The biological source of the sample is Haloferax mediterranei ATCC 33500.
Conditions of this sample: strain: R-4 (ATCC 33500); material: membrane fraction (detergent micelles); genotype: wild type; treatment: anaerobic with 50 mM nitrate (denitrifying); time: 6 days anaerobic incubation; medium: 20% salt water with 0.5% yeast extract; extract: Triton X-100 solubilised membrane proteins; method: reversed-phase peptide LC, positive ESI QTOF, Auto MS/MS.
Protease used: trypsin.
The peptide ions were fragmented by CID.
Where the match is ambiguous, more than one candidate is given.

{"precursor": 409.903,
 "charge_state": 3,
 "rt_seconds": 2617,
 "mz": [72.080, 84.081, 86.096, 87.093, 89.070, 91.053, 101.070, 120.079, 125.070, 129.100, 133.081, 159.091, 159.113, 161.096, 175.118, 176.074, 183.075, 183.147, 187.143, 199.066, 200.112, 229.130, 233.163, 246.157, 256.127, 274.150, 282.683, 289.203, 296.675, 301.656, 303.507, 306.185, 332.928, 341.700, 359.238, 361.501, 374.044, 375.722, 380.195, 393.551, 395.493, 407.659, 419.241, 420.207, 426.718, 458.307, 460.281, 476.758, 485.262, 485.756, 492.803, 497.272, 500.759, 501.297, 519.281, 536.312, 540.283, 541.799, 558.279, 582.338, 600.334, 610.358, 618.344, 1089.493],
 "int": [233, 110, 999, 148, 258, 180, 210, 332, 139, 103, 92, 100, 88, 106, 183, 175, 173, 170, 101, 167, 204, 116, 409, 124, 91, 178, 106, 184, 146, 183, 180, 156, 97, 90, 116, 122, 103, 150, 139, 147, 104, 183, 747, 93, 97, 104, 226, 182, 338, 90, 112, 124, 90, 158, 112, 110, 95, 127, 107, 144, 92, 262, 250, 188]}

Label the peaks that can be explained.
175.118 y1 +R, 419.241 y3 +PF, 274.150 y4^2 +Q, 618.344 y5 +A, 500.759 y9^2, 497.272 b5, 610.358 b6 +I, 296.675 b6-H2O^2, 72.080 imm. V, 84.081 imm. K-NH3, 86.096 imm. L/I, 101.070 imm. Q, 120.079 imm. F

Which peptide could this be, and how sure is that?
KVPN[Deamidated]GIAQPFR (85%)

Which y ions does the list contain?
y1, y3, y4, y5 and y9.

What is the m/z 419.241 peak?
mz=419.241; ion=y3; description=the last 3 residues (PFR), charge 1+

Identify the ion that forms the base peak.
m/z 86.096 is identified as imm. L/I, representing the immonium ion of leucine or isoleucine.

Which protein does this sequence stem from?
Methyltransferase domain-containing protein (C439_06805, M0J3F6), residues 202 to 212.